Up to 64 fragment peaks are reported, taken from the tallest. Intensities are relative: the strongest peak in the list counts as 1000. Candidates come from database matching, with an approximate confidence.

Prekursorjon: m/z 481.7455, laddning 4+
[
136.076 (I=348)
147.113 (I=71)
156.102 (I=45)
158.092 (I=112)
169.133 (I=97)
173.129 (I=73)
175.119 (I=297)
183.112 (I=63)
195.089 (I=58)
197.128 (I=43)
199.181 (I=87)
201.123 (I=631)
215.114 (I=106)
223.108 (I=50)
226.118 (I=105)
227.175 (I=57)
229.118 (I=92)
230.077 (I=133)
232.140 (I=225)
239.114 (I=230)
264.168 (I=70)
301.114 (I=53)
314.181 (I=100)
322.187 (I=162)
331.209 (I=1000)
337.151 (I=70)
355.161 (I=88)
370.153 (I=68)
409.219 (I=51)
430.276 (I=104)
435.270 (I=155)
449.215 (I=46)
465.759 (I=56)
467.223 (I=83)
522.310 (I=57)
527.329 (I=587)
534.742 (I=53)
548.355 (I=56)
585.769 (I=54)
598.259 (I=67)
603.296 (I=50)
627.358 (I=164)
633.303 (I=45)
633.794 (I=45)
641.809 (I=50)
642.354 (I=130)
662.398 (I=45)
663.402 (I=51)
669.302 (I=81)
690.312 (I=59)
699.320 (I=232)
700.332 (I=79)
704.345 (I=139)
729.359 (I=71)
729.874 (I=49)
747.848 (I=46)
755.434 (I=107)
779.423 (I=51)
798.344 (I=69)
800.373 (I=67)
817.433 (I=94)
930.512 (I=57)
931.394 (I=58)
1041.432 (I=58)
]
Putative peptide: DLTHMAEENKLDPVVGR
Conf.: 0.99
Mods: none
Chemical formula: C81H134N24O28S
Precursor mass error: +0.5 ppm
Explained intensity: 61%
Backbone bonds with an ion: 13 of 16
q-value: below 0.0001
Matched peaks: y3 at 331.21; a2 at 201.12; y5 at 527.33; y1 at 175.12; b12^2 at 699.32; int(TH) at 239.11; y2 at 232.14; y6 at 642.35; y1-NH3 at 158.09; y7 at 755.43; y2-NH3 at 215.11; y4 at 430.28; y3-NH3 at 314.18; int(PV-CO) at 169.13; b2 at 229.12; b4 at 467.22; b6 at 669.30; y5^2 at 264.17; b7 at 798.34; int(THM) at 370.15; b5 at 598.26; b12-H2O^2 at 690.31; b9 at 1041.43; b11^2 at 641.81; b4-H2O at 449.22; b13^2 at 747.85; int(PV) at 197.13

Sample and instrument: Source organism: Maribacter sp. MAR_2009_72. The sample: strain: MAR_2009_72 (DSM 29384); material: cells; medium: HaHa_100V with 0.3 g/L casamino acids; treatment: galactose; dose: 2 g/L; time: harvest at OD600 0.25. Digestion was done with trypsin. For these measurements the instrument was Q Exactive HF and fragmentation was done by HCD.